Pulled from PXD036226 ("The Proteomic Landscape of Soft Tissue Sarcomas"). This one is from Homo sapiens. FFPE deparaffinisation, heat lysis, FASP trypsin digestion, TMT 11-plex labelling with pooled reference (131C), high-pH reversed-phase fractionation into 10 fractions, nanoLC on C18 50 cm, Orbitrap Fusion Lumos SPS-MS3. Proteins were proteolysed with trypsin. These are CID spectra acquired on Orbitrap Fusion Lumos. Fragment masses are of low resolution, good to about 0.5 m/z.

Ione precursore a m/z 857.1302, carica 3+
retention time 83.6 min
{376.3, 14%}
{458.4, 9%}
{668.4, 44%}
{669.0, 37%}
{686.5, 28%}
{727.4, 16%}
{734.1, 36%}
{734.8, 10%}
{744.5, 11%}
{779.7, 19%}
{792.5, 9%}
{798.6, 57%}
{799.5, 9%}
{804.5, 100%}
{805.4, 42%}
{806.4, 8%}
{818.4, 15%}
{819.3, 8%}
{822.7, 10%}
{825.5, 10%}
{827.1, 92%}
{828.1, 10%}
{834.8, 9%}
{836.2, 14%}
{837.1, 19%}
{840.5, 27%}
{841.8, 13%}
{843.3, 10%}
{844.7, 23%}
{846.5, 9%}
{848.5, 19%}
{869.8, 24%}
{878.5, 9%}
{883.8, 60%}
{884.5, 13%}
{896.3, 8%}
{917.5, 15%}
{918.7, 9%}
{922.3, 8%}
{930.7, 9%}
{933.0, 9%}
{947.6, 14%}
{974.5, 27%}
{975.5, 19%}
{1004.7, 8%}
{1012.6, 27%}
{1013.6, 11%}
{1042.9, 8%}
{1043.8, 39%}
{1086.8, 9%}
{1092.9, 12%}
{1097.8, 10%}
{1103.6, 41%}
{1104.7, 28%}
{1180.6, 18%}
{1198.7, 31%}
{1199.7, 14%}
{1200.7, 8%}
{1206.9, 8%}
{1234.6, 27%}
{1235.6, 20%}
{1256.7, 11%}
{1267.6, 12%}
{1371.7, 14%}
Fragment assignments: 804.5 -> y8; 917.5 -> y9 +L; 974.5 -> y10 +G; 1103.6 -> y11 +E; 1234.6 -> y12 +M; 1371.7 -> y13 +H; 686.5 -> y13^2+; 837.1 -> y16^2+ +DSV; 922.3 -> y18^2+ +IG; 727.4 -> b5; 840.5 -> b6 +I; 1012.6 -> b8 +GD; 1198.7 -> b10 +SV; 668.4 -> b11^2+ +H; 734.1 -> b12^2+ +M; 798.6 -> b13^2+ +E; 827.1 -> b14^2+ +G; 883.8 -> b15^2+ +L; 1180.6 -> b10-H2O; 805.4 -> y8 M+1; 975.5 -> y10 M+1; 1013.6 -> b8 M+1; 1104.7 -> y11 M+1; 1199.7 -> b10 M+1; 1235.6 -> y12 M+1
Proposed peptides:
1) [TMT6plex]-VELGVIGDSVHMEGLPGSSTSIR, probability 99%
Mods: a TMT 6/10/11-plex tag on the N-terminus; Elemental formula: C107[13C]4H186N29[15N]O37S; Calculated monoisotopic mass: 2568.3420 Da; Matched intensity: 62%; Bond coverage: 10 of 22; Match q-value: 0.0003; Source protein: Synemin (SYNM, O15061); Position in protein: 1287-1309; Neutral mass: 2568.369 Da; Order not fixed by the main ion series: V1-V5, S9-V10, P16-R23